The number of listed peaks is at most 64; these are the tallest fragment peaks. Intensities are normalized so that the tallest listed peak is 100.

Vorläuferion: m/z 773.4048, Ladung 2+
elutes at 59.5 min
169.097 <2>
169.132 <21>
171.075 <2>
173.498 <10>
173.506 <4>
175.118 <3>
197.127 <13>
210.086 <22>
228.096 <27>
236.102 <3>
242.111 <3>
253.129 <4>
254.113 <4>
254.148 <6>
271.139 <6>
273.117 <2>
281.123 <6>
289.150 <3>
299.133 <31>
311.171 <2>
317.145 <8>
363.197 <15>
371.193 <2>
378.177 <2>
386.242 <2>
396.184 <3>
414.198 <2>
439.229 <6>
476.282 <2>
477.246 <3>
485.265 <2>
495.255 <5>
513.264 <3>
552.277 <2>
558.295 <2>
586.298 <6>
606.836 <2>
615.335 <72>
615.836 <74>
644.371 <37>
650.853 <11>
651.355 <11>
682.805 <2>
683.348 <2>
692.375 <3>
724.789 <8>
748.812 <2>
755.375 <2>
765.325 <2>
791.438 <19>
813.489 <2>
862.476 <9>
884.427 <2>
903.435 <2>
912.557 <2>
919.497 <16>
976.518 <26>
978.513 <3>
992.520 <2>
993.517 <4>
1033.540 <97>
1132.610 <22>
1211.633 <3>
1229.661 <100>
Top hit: GSTAPVGGGAFPAISTR
Confidence: secure, 99%
Other possibilities: none
Precursor mass error: +0.2 ppm
Share of listed intensity explained: 85%
Residues the ladder does not order: G1-T3, P12-A13, S15-T16
Ion assignments: y1+ = 175.118; y3+ = 363.197; y4+ = 476.282; y6+ = 644.371; y7+ = 791.438; y8+ = 862.476; y9+ = 919.497; y10+ = 976.518; y11+ = 1033.540; y12+ = 1132.610; y13+ = 1229.661; y13++ = 615.335; y14++ = 650.853; b4+ = 317.145; b5+ = 414.198; b6+ = 513.264; y12-NH3++ = 558.295; y15-H2O++ = 692.375; b3-H2O+ = 228.096; b4-H2O+ = 299.133; b5-H2O+ = 396.184; b6-H2O+ = 495.255; b7-H2O+ = 552.277; b11-H2O+ = 884.427; a4+ = 289.150; AP internal = 169.097; PV-CO internal = 169.132; PV internal = 197.127; PVG internal = 254.148; VGGG internal = 271.139; PVGG internal = 311.171; PVGGGA internal = 439.229; y13++ isotope = 615.836; y14++ isotope = 651.355

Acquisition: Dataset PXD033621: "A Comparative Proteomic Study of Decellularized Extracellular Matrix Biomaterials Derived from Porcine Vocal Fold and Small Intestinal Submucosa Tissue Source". The analysed material came from Sus scrofa. Experimental condition: material: small intestinal submucosa; treatment: decellularized (commercial). Proteins were subjected to digestion with trypsin. Source instrument: Orbitrap Fusion.